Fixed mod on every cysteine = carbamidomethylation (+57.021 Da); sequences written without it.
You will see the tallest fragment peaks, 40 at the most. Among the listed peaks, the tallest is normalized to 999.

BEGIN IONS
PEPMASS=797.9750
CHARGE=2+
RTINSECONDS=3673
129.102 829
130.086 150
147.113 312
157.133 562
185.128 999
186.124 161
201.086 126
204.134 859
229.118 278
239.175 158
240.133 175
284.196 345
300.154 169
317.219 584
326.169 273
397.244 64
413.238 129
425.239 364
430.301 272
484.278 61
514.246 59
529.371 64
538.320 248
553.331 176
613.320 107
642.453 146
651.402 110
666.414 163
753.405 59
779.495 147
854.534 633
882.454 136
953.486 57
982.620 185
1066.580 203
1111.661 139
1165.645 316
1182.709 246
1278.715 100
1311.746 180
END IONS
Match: unassigned
Observed mass: 1593.935 Da

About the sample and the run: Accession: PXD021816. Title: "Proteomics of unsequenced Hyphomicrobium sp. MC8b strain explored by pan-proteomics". The sample comes from Hyphomicrobium sp. MC8b. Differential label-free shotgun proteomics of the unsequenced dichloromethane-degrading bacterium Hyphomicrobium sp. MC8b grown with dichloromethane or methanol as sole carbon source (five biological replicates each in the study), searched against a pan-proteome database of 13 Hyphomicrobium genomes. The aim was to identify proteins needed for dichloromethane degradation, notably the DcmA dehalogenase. Recorded for this sample: strain: MC8b; material: cells; medium: mineral minimal medium; time: exponential phase; genome: PRJEB40967. Enzyme: trypsin. The mass spectrometer used for acquisition was Q Exactive HF.